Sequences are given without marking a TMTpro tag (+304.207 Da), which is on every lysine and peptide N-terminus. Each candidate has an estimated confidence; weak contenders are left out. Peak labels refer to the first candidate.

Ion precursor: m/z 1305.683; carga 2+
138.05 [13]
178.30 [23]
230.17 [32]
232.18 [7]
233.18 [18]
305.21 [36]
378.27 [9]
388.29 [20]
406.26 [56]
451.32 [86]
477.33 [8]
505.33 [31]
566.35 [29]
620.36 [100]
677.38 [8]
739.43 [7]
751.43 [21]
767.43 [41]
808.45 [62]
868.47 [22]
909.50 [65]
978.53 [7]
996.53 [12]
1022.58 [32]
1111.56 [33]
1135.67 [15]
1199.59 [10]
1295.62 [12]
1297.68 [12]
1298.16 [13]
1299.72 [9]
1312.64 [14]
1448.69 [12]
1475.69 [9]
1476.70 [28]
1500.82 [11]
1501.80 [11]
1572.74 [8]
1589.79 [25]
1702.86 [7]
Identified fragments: 451.32 = y1 +K; 566.35 = y2 +D; 751.43 = y4 +GQ; 808.45 = y5 +G; 909.50 = y6 +T; 1022.58 = y7 +L; 1135.67 = y8 +L; 406.26 = b1 +T; 505.33 = b2 +V; 620.36 = b3 +D; 767.43 = b4 +F; 868.47 = b5 +T; 996.53 = b6 +Q; 1111.56 = b7 +D; 1312.64 = b9 +SN; 1475.69 = b10 +Y; 677.38 = y3-NH3; 378.27 = a1; 477.33 = a2; 739.43 = a4; 305.21 = cleaved tag
Best hit: TVDFTQDSNYLLTGGQDK
Confidence: very high
PTMs: only the fixed ones | Calculated mass: 2609.3470 Da | Share of listed intensity explained: 71% | Taxon: Mus musculus | Neutral mass: 2609.351 Da | Stretches of unproven order: S8-N9, G15-Q16

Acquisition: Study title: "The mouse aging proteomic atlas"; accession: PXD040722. Sample species: Mus musculus. The sample: strain: C57BL/6J; genotype: wild type; mixed in run: ages 6, 15, 24 and 30 months. Proteins were subjected to digestion with trypsin. Source instrument: Orbitrap Fusion Lumos.